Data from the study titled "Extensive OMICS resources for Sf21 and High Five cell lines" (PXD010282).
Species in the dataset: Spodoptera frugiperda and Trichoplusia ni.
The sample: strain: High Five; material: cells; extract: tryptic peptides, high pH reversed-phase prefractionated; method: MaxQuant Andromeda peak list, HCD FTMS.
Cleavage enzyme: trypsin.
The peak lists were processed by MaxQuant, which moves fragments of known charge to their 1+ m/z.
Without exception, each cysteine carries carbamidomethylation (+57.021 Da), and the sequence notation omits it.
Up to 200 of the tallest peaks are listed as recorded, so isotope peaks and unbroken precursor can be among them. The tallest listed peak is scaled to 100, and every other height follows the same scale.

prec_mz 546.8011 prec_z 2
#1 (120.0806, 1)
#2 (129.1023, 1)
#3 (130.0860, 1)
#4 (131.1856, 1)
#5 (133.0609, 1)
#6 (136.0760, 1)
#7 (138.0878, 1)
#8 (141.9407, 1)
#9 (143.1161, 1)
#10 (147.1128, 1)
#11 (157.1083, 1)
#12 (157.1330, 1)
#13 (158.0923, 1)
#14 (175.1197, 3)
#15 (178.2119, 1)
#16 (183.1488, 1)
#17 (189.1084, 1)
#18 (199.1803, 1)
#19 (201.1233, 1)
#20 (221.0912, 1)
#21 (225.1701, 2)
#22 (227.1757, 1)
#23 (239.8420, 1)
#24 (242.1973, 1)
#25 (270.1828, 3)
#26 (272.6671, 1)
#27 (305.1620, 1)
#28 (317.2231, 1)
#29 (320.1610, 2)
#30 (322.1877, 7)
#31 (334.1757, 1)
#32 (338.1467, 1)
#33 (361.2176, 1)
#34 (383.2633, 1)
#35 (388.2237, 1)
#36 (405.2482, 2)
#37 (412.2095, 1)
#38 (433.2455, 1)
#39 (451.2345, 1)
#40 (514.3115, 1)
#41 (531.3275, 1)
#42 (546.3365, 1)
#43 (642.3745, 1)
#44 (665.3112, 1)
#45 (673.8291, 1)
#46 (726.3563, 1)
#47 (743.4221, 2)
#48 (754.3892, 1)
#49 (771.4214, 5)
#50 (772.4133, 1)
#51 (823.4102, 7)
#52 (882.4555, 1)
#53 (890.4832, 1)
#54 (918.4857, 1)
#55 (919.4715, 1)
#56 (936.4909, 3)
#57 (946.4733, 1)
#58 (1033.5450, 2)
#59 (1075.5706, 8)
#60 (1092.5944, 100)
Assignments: 175.1197 = y1 +R | 322.1877 = y2 +F | 451.2345 = y3 +E | 726.3563 = y5 +FQ | 823.4102 = y6 +P | 412.2095 = y6++ | 936.4909 = y7 +I | 514.3115 = b4 | 642.3745 = b5 +Q | 771.4214 = b6 +E | 918.4857 = b7 +F | 157.1083 = y1-H2O | 158.0923 = y1-NH3 | 305.1620 = y2-NH3 | 919.4715 = y7-NH3 | 754.3892 = b6-NH3 | 242.1973 = a2 | 743.4221 = a6 | 1092.5944 = parent | 120.0806 = imm F
Suggested sequence: RIPFQEFR 0.98
Mods: none | Formula: C51H77N15O12 | Error: +0.0 ppm | Measured neutral mass: 1091.588 Da | Order not fixed by the main ion series: none